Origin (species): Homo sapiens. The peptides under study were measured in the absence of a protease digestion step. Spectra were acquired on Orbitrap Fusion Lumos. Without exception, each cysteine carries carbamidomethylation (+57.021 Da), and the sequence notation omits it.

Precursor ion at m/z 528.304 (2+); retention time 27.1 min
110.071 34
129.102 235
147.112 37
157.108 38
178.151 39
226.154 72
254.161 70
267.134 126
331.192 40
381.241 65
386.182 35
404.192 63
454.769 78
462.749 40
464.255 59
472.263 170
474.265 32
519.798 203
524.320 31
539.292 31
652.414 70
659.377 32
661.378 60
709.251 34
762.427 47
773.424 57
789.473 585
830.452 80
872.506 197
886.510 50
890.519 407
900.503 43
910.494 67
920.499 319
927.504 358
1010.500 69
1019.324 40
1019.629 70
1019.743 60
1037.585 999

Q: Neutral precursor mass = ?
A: 1054.593 Da, the result of (m/z minus 1.00728) times 2.

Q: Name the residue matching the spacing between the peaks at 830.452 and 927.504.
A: The difference is 97.052, which corresponds to proline (P), residue mass 97.053.

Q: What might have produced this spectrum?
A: KPKNAIHTF 99%

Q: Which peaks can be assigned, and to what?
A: 110.071 imm. H | 226.154 b2 | 267.134 y2 | 386.182 y3-H2O | 404.192 y3 | 464.255 y8^2 | 524.320 int(PKNAI) | 652.414 b6 | 661.378 int(PKNAIH) | 789.473 b7 | 830.452 y7 | 872.506 b8-H2O | 890.519 b8 | 927.504 y8